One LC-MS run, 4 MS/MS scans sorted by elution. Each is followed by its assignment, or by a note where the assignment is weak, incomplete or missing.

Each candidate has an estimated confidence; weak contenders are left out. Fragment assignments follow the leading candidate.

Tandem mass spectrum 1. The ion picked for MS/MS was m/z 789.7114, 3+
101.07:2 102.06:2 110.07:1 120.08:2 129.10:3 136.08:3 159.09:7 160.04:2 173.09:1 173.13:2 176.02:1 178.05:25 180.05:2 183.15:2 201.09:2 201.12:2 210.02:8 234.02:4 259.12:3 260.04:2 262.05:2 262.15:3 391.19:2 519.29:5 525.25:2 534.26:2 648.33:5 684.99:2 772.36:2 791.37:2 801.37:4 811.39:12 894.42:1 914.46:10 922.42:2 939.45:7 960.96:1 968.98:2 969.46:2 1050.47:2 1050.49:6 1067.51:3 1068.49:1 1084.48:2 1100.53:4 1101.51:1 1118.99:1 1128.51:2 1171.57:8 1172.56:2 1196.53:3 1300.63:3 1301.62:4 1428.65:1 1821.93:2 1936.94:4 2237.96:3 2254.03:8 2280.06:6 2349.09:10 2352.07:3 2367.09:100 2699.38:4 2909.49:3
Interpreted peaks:
262.15  y2
1100.53  y10
1171.57  y11
1068.49  b9
1050.49  b9-H2O
102.06  immonium E
120.08  immonium F
136.08  immonium Y
Best candidate: TTYQIENFAQAFGSQFKSGSR (0.60)
Neutral mass: 2366.112 Da

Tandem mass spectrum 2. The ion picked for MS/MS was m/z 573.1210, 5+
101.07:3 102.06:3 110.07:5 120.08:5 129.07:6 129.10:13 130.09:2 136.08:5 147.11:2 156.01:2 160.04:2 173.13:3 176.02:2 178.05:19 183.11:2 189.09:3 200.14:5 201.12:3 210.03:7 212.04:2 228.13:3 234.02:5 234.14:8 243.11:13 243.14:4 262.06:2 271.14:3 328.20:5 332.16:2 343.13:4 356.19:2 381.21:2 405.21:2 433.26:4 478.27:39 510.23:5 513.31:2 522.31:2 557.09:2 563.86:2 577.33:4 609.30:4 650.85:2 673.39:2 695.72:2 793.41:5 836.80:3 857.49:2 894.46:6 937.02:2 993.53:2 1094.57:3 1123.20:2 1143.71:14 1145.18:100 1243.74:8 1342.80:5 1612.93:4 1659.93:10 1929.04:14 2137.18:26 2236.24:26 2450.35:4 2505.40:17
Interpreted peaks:
147.11  y1
234.14  y2
381.21  y3
478.27  y4
577.33  y5
793.41  y7
894.46  y8
993.53  y9
1094.57  y10
2137.18  y19
2236.24  y20
129.07  b2
243.11  b3
356.19  b4
129.10  y1-H2O
130.09  y1-NH3
510.23  b7-NH3
609.30  b8-NH3
101.07  a2
328.20  a4
228.13  int. LGG
271.14  int. GGGV
332.16  int. PFS
102.06  immonium E
120.08  immonium F
Best candidate: AGNLGGGVVTIERSKSKITVTSEVPFSK (0.99)
Precursor mass error: +1.0 ppm; Matched intensity: 41%; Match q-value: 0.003; Neutral mass: 2860.569 Da; Order not shown by the fragments: A1-G2, G5-V8, T10-I18, S22-E23

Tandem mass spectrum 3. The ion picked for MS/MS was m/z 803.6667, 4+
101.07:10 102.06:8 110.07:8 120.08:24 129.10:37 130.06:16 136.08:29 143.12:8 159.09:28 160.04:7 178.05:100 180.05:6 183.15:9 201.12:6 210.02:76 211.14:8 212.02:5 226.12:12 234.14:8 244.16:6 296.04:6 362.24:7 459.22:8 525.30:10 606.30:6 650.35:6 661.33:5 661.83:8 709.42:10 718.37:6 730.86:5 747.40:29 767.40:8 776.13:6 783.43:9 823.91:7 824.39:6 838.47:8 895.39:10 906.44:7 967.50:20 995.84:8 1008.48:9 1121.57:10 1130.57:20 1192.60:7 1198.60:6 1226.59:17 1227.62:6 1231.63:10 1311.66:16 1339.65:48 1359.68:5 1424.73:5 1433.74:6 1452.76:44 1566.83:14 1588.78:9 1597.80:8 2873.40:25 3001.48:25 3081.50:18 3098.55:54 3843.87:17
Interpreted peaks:
234.14  y2
362.24  y3
525.30  y4
709.42  y6
838.47  y7
967.50  y8
1130.57  y9
1231.63  y10
1359.68  y11
730.86  y12++
823.91  y13++
2873.40  y24
3001.48  y25
3098.55  y26
211.14  b2
606.30  b11++
1339.65  b12
1452.76  b13
783.43  b14++
129.10  y1-H2O
3081.50  y26-NH3
661.33  b12-H2O++
661.83  b12-NH3++
718.37  b13-NH3++
183.15  a2
201.12  int. LS
226.12  int. PQ
101.07  immonium Q
102.06  immonium E
136.08  immonium Y
159.09  immonium W
Best candidate: LPQTLSRGWGDQLIWTQTYEEALYKSK (0.99)
Precursor mass error: +0.8 ppm; Matched intensity: 51%; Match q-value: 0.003; Neutral mass: 3210.638 Da; Order not shown by the fragments: T4-D11, A22-L23, S26-K27

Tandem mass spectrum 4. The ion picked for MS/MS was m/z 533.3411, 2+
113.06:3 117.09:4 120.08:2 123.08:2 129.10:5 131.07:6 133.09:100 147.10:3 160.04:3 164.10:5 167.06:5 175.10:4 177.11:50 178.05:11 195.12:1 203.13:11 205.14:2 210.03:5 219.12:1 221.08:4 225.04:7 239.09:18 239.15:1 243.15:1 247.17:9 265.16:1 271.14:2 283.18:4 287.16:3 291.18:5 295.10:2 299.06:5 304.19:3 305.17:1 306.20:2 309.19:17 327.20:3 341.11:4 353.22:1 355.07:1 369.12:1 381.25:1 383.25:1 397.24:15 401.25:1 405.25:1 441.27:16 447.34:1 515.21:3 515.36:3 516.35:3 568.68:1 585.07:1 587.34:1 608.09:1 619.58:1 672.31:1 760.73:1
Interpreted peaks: no ion series assigned
Best candidate: not identified
Neutral mass: 1064.668 Da

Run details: Organism: Homo sapiens. The study characterises human duodenal motilin-expressing M-cells using CRISPR-engineered MLN-Venus reporter organoids. Venus-positive and Venus-negative cells were purified by FACS from differentiated organoids and their peptide content was profiled by LC-MS/MS peptidomics. FACS-sorted organoid cells lysed in 6 M guanidine hydrochloride, freeze-thawed, dried, HLB solid-phase extraction, reduction and alkylation; nano-LC-MS/MS on Q Exactive Plus, label-free, searched with PEAKS (no enzyme). The sample: strain: MLN-Venus human duodenal organoid line; material: FACS-sorted duodenal organoid cells; genotype: MLN-Venus reporter knock-in; medium: IF* organoid medium with Notch and MEK inhibitors (DAPT, PD0325901); extract: 6 M guanidine hydrochloride lysis, solid-phase extraction, reduced and alkylated. Digestion was done with trypsin.